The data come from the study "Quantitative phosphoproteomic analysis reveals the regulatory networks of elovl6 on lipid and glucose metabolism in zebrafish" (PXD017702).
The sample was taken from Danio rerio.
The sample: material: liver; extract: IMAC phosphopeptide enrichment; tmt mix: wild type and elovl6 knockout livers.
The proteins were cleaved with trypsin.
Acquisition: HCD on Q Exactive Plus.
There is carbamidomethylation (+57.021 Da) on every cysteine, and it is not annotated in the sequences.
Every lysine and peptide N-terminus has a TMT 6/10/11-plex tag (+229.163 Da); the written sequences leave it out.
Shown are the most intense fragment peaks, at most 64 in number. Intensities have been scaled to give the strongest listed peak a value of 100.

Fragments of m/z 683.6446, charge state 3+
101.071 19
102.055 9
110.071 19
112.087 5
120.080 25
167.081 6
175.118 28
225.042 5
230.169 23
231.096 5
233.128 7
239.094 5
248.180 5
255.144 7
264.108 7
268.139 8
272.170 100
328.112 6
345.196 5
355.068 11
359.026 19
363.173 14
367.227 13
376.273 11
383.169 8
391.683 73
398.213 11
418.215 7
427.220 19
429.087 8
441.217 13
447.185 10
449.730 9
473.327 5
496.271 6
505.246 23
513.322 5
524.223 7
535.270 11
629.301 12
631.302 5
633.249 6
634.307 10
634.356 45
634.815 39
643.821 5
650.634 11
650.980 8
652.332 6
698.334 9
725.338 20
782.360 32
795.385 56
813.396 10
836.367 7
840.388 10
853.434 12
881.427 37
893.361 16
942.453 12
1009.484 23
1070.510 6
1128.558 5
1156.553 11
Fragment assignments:
- 175.12: y1 +R
- 272.17: y2 +P
- 633.25: y5 +HGS(ph)
- 893.36: y7 +PY
- 447.19: y7²⁺
- 367.23: b1 +H
- 496.27: b2 +E
- 725.34: b4 +ND
- 363.17: b4²⁺
- 782.36: b5 +G
- 391.68: b5²⁺
- 881.43: b6 +V
- 441.22: b6²⁺
- 1009.48: b7 +Q
- 505.25: b7²⁺
- 1156.55: b8 +F
- 255.14: y2-NH3
- 398.21: y4-H3PO4
- 535.27: y5-H3PO4
- 268.14: y5-H3PO4²⁺
- 698.33: y6-H3PO4
- 795.39: y7-H3PO4
- 942.45: y8-H3PO4
- 1070.51: y9-H3PO4
- 383.17: b5-NH3²⁺
- 840.39: b13-H3PO4²⁺
- 853.43: a6
- 1128.56: a8
- 650.98: prec-H3PO4³⁺
- 101.07: imm. Q
- 102.06: imm. E
- 110.07: imm. H
- 112.09: imm. R-NH3
- 120.08: imm. F
- 230.17: cleaved tag
Possible identities:
1. HENDGVQFPYHGS(ph)PR 99%
Mods: phosphorylation on S13
Elemental formula: C84[13C]4H127N25[15N]O29P
Matched intensity: 69%
Bond coverage: 10 of 14
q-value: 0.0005
Taxon: Danio rerio